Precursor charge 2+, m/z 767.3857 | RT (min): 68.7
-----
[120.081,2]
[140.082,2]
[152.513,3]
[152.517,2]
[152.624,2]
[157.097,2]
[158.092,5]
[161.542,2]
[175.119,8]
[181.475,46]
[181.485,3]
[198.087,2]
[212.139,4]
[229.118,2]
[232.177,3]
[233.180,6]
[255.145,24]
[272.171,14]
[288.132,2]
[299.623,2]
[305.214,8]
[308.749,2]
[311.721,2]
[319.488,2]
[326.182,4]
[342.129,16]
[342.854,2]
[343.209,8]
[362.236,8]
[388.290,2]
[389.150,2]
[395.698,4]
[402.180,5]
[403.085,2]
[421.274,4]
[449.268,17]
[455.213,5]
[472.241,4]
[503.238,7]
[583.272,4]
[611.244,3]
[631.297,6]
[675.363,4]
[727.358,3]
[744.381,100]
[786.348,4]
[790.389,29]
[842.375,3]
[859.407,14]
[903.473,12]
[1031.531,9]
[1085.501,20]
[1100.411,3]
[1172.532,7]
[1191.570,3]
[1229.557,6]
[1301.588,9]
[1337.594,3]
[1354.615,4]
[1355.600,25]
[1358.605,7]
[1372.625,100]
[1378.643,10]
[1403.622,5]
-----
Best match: [TMTpro]-GSPEDLQC[Carbamidomethyl]APR (confidence 99%)
Modifications: a TMTpro tag on the N-terminus and carbamidomethylation on C8; Formula: C57[13C]7H105N17[15N]2O22S; Theoretical neutral mass: 1532.7578 Da; Precursor error: -0.6 ppm; Matched intensity: 55%; Backbone bonds with an ion: 9 of 10; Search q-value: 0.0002; From protein: Receptor-type tyrosine-protein kinase FLT3 (Flt3, Q3UEW6); Protein positions: 59-69; Protein's organism: Mus musculus; Observed mass: 1532.757 Da
Identified fragments: 175.119 (y1+), 272.171 (y2+), 343.209 (y3+), 503.238 (y4+), 631.297 (y5+), 744.381 (y6+), 859.407 (y7+), 1085.501 (y9+), 1172.532 (y10+), 362.236 (b1+), 449.268 (b2+), 675.363 (b4+), 790.389 (b5+), 903.473 (b6+), 1031.531 (b7+), 1191.570 (b8+), 158.092 (y1-NH3+), 255.145 (y2-NH3+), 326.182 (y3-NH3+), 727.358 (y6-NH3+), 842.375 (y7-NH3+), 421.274 (a2+), 229.118 (internal DL), 342.129 (internal PED), 402.180 (internal LQC[Carbamidomethyl]), 455.213 (internal PEDL), 583.272 (internal PEDLQ), 305.214 (whole tag)

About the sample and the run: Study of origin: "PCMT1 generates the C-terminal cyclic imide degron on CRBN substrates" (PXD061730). The study covers Homo sapiens and Mus musculus. Conditions of this sample: run type: fraction series; material: hippocampus; tmt channels: wild type and Crbn knockout mice (4 each); fraction: 10. The proteins were cleaved with trypsin. Spectra were acquired by HCD fragmentation; the instrument was Orbitrap Eclipse.